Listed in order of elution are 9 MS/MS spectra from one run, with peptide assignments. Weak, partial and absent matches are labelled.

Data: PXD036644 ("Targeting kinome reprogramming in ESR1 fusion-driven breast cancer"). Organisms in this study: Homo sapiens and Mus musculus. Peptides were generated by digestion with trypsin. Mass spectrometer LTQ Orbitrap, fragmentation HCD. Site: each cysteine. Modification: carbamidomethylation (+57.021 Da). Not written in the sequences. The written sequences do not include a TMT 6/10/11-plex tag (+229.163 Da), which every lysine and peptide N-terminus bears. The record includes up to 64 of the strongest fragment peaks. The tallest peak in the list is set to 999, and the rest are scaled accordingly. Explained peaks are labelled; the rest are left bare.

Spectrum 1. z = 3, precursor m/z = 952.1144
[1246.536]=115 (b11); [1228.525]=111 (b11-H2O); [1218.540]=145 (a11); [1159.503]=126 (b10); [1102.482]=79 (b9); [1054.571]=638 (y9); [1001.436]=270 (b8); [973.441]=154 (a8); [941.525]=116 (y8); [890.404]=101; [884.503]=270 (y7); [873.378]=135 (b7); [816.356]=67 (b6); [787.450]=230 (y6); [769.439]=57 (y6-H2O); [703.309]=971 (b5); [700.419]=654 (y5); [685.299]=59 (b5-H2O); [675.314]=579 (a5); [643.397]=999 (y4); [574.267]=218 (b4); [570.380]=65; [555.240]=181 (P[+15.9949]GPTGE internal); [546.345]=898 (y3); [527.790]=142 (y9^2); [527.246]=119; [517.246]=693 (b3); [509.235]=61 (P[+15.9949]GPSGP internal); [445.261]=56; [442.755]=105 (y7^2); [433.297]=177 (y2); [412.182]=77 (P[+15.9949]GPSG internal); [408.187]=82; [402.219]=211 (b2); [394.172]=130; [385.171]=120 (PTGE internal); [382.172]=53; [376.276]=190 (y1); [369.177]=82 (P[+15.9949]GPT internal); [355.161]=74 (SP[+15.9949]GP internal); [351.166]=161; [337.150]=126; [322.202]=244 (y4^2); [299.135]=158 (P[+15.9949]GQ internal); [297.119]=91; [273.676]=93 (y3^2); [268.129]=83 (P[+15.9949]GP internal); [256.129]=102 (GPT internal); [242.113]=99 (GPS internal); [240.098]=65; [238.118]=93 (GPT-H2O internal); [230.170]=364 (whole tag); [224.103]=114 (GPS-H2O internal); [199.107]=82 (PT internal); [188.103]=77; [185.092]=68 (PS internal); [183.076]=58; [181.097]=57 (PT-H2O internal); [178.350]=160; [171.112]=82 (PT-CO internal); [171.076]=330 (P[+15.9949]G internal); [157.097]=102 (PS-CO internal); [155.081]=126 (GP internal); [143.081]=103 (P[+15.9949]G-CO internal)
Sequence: GDDGEP[+15.9949]GQTGSP[+15.9949]GPTGEP[+15.9949]GPSGPP[+15.9949]GK (likely)
Precursor neutral mass: 2853.321 Da

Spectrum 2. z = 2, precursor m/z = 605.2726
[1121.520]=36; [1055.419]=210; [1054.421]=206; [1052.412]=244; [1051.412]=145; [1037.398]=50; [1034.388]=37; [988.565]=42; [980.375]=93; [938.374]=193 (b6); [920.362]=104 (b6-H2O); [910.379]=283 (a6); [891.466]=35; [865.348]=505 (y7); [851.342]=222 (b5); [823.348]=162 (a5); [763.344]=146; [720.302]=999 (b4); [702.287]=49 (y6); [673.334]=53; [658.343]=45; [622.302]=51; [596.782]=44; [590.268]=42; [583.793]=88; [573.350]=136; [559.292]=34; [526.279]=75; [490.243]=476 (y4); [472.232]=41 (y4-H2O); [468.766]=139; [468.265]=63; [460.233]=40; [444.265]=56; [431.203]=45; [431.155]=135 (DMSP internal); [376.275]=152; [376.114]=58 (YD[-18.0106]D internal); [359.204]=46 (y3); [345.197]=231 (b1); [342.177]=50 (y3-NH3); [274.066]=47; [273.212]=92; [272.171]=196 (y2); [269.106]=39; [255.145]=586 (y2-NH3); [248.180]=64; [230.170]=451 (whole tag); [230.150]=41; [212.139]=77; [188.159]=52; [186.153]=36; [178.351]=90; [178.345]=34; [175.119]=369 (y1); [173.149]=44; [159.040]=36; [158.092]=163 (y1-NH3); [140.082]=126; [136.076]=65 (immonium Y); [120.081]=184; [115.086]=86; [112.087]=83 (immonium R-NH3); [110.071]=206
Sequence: DYD[-18.0106]DMSPR (possible); or DYDD[-18.0106]MSPR (possible)
The doubt is over which residue is modified.
Precursor neutral mass: 1208.531 Da

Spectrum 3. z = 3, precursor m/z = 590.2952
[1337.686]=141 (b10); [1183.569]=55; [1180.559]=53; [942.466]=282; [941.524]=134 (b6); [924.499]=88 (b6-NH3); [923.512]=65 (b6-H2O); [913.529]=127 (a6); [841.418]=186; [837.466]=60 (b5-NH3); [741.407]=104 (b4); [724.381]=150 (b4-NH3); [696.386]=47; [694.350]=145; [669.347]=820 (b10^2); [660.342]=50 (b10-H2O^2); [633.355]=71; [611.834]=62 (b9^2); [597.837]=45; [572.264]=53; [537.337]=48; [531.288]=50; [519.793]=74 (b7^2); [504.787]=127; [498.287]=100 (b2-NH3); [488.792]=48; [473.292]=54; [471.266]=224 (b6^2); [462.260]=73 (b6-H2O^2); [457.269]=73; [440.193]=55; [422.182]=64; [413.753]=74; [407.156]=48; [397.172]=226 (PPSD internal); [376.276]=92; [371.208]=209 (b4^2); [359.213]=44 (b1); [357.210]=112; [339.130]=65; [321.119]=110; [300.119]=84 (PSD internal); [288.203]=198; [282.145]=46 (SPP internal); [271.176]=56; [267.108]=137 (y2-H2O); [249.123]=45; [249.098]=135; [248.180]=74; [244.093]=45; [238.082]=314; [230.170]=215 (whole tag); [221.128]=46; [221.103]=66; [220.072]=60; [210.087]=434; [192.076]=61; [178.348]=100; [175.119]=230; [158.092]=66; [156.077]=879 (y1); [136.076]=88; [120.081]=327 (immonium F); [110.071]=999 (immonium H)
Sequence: ERPEISPPSDFEH (confident)
Modifications: only the fixed ones
Molecular formula: C75[13C]4H118N19[15N]O26
Bonds covered: 7 of 12
Precursor neutral mass: 1767.864 Da
Cleavage: one end was not made by the enzyme

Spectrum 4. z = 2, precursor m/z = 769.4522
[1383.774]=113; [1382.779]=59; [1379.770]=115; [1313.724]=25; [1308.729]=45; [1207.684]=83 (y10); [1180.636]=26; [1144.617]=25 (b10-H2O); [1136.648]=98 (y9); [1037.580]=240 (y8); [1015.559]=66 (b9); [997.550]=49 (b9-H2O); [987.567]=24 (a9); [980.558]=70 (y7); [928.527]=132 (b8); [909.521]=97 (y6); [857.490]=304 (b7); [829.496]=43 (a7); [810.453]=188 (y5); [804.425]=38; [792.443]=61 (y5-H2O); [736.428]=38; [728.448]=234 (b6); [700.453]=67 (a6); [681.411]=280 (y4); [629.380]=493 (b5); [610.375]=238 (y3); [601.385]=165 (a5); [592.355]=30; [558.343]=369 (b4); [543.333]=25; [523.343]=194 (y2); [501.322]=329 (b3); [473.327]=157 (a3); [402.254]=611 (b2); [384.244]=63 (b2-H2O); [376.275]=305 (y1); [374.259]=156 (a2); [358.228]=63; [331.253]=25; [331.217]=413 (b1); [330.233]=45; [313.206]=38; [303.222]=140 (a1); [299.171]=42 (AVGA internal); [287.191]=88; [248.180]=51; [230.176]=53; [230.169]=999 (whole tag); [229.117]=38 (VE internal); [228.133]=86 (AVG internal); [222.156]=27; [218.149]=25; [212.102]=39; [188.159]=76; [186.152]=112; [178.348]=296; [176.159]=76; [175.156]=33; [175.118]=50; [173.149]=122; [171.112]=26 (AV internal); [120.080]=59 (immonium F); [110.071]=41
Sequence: TAVGAVEASFK (confident)
Modifications: only the fixed ones
Molecular formula: C64[13C]8H118N14[15N]2O20
Bonds covered: 10 of 10
Precursor neutral mass: 1536.890 Da
Cleavage: one end was not made by the enzyme

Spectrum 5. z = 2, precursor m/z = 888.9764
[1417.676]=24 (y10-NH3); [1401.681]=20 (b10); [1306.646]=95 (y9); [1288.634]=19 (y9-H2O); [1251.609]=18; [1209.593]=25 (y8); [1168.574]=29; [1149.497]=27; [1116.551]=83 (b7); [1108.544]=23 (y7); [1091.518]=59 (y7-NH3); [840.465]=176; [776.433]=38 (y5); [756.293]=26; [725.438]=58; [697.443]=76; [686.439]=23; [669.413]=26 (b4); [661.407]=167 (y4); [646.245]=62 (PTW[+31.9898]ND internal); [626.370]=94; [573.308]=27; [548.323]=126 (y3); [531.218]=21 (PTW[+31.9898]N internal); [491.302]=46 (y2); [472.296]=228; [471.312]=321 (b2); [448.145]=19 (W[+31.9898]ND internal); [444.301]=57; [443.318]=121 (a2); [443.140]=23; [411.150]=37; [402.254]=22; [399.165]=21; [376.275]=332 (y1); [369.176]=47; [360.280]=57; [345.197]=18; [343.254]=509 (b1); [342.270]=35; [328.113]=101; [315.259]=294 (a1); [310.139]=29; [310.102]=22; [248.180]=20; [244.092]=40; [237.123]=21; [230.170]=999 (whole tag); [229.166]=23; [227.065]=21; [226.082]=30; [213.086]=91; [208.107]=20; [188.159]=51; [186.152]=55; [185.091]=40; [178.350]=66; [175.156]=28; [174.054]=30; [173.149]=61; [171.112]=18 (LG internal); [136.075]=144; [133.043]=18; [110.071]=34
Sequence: LQPTW[+31.9898]NDLGDK (probable)
Modifications: dioxidation on W5
Molecular formula: C73[13C]8H127N17[15N]2O25
Bonds covered: 9 of 10
Precursor neutral mass: 1775.938 Da

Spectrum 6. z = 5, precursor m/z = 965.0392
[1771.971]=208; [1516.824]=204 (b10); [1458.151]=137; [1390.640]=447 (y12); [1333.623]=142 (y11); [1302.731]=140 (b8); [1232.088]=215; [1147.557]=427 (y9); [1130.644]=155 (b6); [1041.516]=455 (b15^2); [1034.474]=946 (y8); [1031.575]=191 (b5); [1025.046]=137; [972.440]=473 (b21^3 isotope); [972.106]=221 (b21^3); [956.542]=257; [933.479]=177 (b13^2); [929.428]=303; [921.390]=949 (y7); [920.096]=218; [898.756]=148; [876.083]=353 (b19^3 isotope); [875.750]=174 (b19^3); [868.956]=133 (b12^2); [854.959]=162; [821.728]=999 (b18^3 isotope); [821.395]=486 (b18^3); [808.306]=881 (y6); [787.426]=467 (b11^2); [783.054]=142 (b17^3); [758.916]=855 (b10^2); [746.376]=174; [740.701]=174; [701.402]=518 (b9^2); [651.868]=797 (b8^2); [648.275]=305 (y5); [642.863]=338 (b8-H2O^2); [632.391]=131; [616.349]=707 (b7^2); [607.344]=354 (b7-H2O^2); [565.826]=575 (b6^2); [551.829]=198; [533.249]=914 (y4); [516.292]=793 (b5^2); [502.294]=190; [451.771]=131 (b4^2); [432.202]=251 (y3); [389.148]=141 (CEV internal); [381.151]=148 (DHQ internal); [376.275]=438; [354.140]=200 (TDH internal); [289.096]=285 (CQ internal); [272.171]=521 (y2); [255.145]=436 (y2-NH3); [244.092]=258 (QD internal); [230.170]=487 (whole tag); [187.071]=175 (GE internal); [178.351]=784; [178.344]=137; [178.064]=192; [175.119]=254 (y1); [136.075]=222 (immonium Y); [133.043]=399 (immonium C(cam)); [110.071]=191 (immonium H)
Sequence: KGEEEVTAVDGYETDHQDYCEVCQQGGEIILCDTCPR with an M+2 precursor (likely); or KGEEEVTAVDGYETDHQ[+0.9840]DYCEVCQQGGEIILCDTCPR with an M+1 precursor (unlikely)
A deamidated peptide is hard to tell from a heavier isotope of the unmodified one.
Precursor neutral mass: 4820.160 Da (M+2 peak)

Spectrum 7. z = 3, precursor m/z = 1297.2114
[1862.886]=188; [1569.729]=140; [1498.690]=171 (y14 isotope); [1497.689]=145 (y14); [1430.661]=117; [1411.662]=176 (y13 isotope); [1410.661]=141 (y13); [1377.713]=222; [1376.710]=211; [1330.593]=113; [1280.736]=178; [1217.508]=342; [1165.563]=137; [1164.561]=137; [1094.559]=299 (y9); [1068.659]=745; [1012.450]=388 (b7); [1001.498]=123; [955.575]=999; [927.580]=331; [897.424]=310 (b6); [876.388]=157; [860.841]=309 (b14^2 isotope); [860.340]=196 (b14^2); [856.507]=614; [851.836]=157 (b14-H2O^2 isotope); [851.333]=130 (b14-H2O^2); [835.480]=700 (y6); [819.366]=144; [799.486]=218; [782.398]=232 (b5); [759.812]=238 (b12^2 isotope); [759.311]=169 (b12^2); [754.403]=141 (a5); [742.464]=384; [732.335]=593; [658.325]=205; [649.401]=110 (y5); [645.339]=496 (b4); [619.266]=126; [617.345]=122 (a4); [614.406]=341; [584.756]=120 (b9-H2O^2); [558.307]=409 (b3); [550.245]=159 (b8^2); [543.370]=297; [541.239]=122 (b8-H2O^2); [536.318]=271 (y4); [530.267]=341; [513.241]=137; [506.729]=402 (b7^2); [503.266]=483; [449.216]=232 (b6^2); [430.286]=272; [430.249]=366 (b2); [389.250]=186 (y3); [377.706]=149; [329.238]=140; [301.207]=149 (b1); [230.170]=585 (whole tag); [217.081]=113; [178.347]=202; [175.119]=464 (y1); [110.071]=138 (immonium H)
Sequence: AEQSHDDSSSEDSDAETDGQASGGSDSGDWIFTIR with an M+1 precursor (likely); or AEQSHDDSSSEDSDAETDGQ[+0.9840]ASGGSDSGDWIFTIR (unlikely)
A deamidated peptide is hard to tell from a heavier isotope of the unmodified one.
Precursor neutral mass: 3888.612 Da (M+1 peak)

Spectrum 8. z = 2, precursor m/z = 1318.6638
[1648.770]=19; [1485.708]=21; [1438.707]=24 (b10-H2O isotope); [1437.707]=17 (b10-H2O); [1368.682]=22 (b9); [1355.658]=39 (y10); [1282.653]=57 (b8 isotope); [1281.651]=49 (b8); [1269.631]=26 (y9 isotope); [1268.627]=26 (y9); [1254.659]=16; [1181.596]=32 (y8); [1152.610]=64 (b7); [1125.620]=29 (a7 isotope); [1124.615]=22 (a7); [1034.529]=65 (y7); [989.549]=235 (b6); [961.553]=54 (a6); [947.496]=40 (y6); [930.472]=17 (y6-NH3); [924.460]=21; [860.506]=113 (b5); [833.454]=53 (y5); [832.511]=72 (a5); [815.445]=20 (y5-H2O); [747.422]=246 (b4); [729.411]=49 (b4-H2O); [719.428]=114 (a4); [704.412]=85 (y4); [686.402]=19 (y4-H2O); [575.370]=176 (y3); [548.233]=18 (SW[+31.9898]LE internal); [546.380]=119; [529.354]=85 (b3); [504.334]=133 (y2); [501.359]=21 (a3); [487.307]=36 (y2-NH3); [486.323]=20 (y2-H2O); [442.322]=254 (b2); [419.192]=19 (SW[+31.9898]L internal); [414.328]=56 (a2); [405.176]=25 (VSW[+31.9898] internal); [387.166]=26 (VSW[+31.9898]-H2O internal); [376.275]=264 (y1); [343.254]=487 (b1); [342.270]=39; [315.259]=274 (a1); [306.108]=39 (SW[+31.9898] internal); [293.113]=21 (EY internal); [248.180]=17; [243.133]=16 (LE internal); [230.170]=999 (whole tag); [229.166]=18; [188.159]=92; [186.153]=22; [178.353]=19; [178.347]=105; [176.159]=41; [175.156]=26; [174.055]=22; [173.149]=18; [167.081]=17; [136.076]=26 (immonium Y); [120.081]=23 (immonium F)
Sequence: IVSW[+31.9898]LEYESSFSNEEAQK (probable)
Modifications: dioxidation on W4
Molecular formula: C112[13C]8H180N24[15N]2O40
Bonds covered: 17 of 17
Precursor neutral mass: 2635.313 Da

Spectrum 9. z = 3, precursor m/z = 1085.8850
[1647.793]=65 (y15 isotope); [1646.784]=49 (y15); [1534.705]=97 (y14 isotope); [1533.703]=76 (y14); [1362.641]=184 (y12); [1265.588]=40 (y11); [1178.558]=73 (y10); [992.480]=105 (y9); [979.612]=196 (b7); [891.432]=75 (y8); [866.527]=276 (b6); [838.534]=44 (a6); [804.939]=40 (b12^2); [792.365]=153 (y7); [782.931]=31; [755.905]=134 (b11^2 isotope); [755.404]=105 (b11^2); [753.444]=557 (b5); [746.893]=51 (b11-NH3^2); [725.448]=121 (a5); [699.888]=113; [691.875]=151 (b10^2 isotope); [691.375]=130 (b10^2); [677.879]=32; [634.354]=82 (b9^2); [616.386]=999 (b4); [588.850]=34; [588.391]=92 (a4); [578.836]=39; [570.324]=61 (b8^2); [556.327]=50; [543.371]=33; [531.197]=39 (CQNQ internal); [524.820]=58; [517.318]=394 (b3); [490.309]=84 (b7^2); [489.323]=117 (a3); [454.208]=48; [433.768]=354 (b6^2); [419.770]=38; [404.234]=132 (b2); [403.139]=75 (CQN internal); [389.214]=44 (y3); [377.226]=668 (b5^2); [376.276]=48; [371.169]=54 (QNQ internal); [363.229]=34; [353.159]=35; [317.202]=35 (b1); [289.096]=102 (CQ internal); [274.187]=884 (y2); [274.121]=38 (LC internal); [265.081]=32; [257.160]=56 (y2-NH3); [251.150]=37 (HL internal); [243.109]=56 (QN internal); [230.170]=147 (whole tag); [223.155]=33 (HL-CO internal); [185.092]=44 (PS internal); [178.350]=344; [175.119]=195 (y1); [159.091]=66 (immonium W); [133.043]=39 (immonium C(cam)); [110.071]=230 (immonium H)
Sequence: SSLVHLLCQNQVLGNPSWTVGCSVDVR with an M+1 precursor (possible); or SSLVHLLCQNQVLGN[+0.9840]PSWTVGCSVDVR (unlikely)
A deamidated peptide is hard to tell from a heavier isotope of the unmodified one.
Precursor neutral mass: 3254.633 Da (M+1 peak)